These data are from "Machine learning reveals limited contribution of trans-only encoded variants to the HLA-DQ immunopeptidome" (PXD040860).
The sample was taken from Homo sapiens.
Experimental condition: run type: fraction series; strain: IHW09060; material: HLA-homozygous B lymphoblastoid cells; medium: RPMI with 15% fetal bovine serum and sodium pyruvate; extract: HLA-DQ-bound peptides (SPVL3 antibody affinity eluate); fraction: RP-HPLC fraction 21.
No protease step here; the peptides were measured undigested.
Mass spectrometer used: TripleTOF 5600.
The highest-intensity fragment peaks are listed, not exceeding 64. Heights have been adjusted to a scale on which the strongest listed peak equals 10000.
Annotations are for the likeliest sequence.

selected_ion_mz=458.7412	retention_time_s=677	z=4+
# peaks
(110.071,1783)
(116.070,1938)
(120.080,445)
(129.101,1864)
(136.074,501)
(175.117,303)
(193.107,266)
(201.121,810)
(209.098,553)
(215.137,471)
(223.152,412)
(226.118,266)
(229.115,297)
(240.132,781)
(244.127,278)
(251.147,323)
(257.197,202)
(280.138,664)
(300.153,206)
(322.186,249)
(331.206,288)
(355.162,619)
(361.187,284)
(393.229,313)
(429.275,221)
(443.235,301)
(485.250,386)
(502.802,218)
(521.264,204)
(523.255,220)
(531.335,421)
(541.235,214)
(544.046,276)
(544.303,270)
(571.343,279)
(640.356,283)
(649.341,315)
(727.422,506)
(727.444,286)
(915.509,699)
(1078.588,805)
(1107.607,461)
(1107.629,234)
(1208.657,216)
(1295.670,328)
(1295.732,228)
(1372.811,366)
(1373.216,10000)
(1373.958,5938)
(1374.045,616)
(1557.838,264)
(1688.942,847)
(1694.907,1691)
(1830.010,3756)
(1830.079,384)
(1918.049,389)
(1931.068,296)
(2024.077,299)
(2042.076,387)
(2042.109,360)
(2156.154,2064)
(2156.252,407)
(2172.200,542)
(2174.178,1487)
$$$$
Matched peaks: 175.12 y1+ +R | 331.21 y3+ +GV | 531.34 y5+ +SI | 429.28 y8++ +LGR | 502.80 y9++ +F | 1107.61 y10+ +C | 1208.66 y11+ +T | 640.36 y12++ +A | 1694.91 y15+ +MRQ | 727.42 y7-NH3+ | 110.07 Imm-H | 120.08 Imm-F
Peptide: HMRQATCFLGRSIGVR
P(correct): 90%
Formula: C77H130N28O20S2 | Monoisotopic mass: 1830.9458 Da | Mass error: -5.5 ppm | Explained intensity: 13% | Protein match: Follistatin-related protein 3 (FSTL3, O95633) | Position in protein: 223-238 | Taxon: Homo sapiens | Measured neutral mass: 1830.936 Da | Order taken from the database: M2-Q4, L9-R11, S12-I13, G14-V15